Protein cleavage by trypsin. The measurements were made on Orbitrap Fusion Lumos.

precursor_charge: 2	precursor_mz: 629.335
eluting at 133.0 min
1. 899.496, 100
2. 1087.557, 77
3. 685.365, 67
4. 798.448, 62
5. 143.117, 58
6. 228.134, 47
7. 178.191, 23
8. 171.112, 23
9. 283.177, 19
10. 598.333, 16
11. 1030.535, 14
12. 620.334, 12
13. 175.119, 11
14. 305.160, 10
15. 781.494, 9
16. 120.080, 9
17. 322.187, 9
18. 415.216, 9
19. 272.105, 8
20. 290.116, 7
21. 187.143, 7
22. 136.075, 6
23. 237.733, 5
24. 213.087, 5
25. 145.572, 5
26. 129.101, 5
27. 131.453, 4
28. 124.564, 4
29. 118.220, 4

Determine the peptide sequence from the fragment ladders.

The 2+ precursor at m/z 629.335 corresponds to a neutral mass of 1256.655 Da.

Starting from water plus a proton (19.018), the y series reads from the C-terminus:
y1 175.119: +156.101 = R
y2 322.187: +147.068 = F
y4 598.333: +276.146 = tentatively L/I + Y, order unknown
y5 685.365: +87.032 = S
y6 798.448: +113.083 = L/I
y7 899.496: +101.048 = T
y8 1030.535: +131.039 = M
y9 1087.557: +57.022 = G
From the last y ion up to MH+: 170.11 = tentatively A + V, or G + L/I, order unknown

b series, N-terminal end first, starting from the mass of a proton (1.007):
b2 171.112: +170.105 = tentatively A + V, or G + L/I, order unknown
b3 228.134: +57.022 = G

So far the sequence reads [170.105 Da]GMTLS[276.146 Da]FR, with masses in place of the unread parts. L is written for L/I.

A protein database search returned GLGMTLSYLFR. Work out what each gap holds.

170.105: GL, 170.106 by calculation
276.146: YL, 276.147 by calculation
Total: 1256.659 Da calculated, 1256.655 Da from the precursor.

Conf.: 99%
Explained peaks:
899.496: y7
1087.557: y9
685.365: y5
798.448: y6
143.117: a2
228.134: b3
171.112: b2
598.333: y4
1030.535: y8
620.334: prec-H2O^2
175.119: y1
305.160: y2-NH3
120.080: Imm-F
322.187: y2
272.105: GMT-H2O internal
290.116: GMT internal
136.075: Imm-Y